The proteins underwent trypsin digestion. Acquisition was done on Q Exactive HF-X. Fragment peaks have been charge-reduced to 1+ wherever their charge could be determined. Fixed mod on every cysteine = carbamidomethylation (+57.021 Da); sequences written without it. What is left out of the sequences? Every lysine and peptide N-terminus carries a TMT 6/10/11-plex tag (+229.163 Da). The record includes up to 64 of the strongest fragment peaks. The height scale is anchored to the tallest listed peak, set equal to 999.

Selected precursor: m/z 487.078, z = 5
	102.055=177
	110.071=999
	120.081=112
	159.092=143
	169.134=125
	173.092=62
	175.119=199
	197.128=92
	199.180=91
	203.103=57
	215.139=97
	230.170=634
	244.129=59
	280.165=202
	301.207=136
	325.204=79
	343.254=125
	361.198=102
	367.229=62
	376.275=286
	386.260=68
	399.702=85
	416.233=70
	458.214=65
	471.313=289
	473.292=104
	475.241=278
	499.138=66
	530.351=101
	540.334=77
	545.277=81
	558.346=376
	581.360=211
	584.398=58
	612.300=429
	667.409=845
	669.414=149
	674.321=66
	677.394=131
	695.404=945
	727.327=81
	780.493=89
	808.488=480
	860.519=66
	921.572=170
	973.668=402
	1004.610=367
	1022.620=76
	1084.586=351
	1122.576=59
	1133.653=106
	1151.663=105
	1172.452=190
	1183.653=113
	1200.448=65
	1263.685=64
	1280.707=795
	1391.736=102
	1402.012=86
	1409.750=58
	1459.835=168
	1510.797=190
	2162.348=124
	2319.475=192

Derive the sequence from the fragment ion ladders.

Given a precursor m/z of 487.078 and a charge of 5+, the neutral mass equals 2430.354 Da.

y series | from C-terminus | start H2O + H+ (19.018):
y1 175.119: +156.101 = R
y2 361.198: +186.079 = W
y3 475.241: +114.043 = N
y4 612.300: +137.059 = H
y5 727.327: +115.027 = D
y6 1084.586: +357.259 = K(+229.16)
y7 1183.653: +99.067 = V
y8 1280.707: +97.054 = P
y9 1409.750: +129.043 = E
y10 1510.797: +101.047 = T
From the last y ion up to MH+: 920.56 = a gap of unknown composition

Series: b; read from: N-terminus; start: a proton (1.007):
b1 343.254: +342.247 = L/I with the terminal +229.16
b2 471.313: +128.059 = Q
b3 558.346: +87.033 = S
b4 695.404: +137.058 = H
b5 808.488: +113.084 = L/I
b6 921.572: +113.084 = L/I
b7 1022.620: +101.048 = T
b8 1151.663: +129.043 = E

The match is LQSHLLTEPVKDHNWR (calculated mass 2430.354 Da). The mass differences alone cannot distinguish L from I.

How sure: 99%
Fragment annotation: 102.055 = immonium E, 110.071 = immonium H, 159.092 = immonium W, 169.134 = int PV-28, 175.119 = y1, 197.128 = int PV, 215.139 = int LT, 230.170 = intact tag, 343.254 = b1, 361.198 = y2, 458.214 = y3-17, 471.313 = b2, 473.292 = int KD, 475.241 = y3, 530.351 = a3, 540.334 = b3-18, 558.346 = b3, 612.300 = y4, 667.409 = a4, 669.414 = int PVKD, 677.394 = b4-18, 695.404 = b4, 727.327 = y5, 780.493 = a5, 808.488 = b5, 921.572 = b6, 1004.610 = b7-18, 1022.620 = b7, 1084.586 = y6, 1133.653 = b8-18, 1151.663 = b8, 1183.653 = y7, 1263.685 = y8-17, 1280.707 = y8, 1391.736 = y9-18, 1409.750 = y9, 1510.797 = y10